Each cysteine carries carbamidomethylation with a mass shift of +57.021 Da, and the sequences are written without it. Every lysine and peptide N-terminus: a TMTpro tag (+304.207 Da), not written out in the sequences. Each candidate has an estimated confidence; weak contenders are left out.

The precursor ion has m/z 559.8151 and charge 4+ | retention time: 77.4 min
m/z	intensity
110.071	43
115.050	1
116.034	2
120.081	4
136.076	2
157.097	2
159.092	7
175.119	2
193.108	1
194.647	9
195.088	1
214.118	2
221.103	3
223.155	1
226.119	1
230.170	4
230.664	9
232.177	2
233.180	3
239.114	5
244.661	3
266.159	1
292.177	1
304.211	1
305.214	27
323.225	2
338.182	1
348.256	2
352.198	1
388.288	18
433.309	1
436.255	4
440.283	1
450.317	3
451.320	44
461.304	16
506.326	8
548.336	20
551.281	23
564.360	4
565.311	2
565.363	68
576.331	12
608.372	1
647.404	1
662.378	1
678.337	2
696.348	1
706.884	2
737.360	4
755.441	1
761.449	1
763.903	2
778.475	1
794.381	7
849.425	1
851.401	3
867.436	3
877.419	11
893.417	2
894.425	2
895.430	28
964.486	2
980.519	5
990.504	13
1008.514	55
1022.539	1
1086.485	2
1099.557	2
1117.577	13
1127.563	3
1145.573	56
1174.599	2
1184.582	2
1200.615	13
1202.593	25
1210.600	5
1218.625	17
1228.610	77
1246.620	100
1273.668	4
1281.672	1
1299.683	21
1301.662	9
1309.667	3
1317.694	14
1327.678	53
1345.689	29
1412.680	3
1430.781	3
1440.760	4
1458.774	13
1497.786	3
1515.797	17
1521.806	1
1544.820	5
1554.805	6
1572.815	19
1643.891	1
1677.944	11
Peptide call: MDWGTLHTVIGGVNK
Certainty: firm
Mods: only the fixed ones
Formula: C88[13C]14H164N22[15N]4O27S
Precursor error: -0.8 ppm
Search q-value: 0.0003
Neutral mass: 2235.231 Da
Peak assignments:
mz,ion
451.32,y_1 +K
565.36,y_2 +N
778.48,y_5 +GGV
436.26,b_1 +M
551.28,b_2 +D
737.36,b_3 +W
794.38,b_4 +G
895.43,b_5 +T
1008.51,b_6 +L
1145.57,b_7 +H
1246.62,b_8 +T
1345.69,b_9 +V
1458.77,b_10 +I
1515.80,b_11 +G
1572.82,b_12 +G
433.31,y_1-H2O
548.34,y_2-NH3
647.40,y_3-NH3
761.45,y_5-NH3
877.42,b_5-H2O
990.50,b_6-H2O
1127.56,b_7-H2O
1228.61,b_8-H2O
1327.68,b_9-H2O
1440.76,b_10-H2O
1497.79,b_11-H2O
1554.81,b_12-H2O
867.44,a_5
980.52,a_6
1117.58,a_7
1218.63,a_8
1317.69,a_9
1430.78,a_10
1544.82,a_12
115.05,int(GG)
157.10,int(GV)
214.12,int(VN)
221.10,int(HT-H2O)
239.11,int(HT)
338.18,int(HTV)
352.20,int(TLH)
110.07,H immonium
159.09,W immonium
305.21,intact tag

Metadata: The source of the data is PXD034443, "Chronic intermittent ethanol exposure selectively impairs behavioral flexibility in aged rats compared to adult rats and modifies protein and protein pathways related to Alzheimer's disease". Species sampled: Rattus norvegicus. The sample: material: hippocampus; time: aged (70 weeks old at start); tmt mix: ethanol gavage and water gavage rats; fraction: 20. Enzymatic digestion was performed using trypsin. For these measurements the instrument was Q Exactive HF.